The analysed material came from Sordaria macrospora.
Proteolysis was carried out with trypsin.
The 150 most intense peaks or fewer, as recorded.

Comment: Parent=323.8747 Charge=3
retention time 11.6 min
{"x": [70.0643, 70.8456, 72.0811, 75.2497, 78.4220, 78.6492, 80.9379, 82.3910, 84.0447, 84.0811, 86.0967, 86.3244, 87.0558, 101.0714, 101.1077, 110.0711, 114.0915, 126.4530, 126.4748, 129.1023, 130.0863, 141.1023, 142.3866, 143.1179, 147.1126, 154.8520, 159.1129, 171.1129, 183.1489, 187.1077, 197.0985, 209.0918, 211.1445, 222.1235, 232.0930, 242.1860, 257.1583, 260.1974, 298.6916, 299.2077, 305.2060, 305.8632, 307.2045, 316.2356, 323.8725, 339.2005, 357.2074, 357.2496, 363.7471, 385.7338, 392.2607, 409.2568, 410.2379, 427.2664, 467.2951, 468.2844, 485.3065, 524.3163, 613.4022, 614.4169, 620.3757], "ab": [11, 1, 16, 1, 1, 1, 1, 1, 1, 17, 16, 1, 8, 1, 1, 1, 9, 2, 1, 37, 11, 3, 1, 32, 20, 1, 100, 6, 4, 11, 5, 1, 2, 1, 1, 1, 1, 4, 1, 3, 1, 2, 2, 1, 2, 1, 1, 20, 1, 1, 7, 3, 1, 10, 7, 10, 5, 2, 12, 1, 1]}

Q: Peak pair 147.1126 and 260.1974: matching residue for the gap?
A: Gap 113.0848: leucine or isoleucine (L/I), residue mass 113.0841.

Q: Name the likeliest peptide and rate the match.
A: {"SVGLKQPLK": 0.99}

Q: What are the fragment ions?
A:
159.1129,a2
129.1023,y1-H2O
143.1179,int(GL-CO)
147.1126,y1
357.2496,y3
84.0811,imm. K-NH3
86.0967,imm. L/I
72.0811,imm. V
613.4022,y5
187.1077,b2
70.0643,imm. P
130.0863,y1-NH3
427.2664,int(GLKQ)
468.2844,b5-NH3
392.2607,y7^2
467.2951,b5-H2O
171.1129,int(GL)
485.3065,b5
183.1489,int(PL-CO)
260.1974,y2
299.2077,int(GLK)
323.8725,prec^3
211.1445,int(PL)
307.2045,y5^2
339.2005,b4-H2O
257.1583,int(KQ)
298.6916,y5-NH3^2
84.0447,imm. Q-NH3
242.1860,y2-H2O
363.7471,y6^2
101.0714,imm. Q
101.1077,imm. K

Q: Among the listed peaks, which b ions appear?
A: b2 and b5.

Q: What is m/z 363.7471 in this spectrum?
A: You are looking at y6^2 at m/z 363.7471, which corresponds to the last 6 residues (LKQPLK), charge 2+.

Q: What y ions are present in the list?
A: y1, y2, y3, y5, y6 and y7.

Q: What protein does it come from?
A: Isoleucine--tRNA ligase, cytoplasmic (SMACR_07812, A0A8S8ZH26), residues 837 to 845.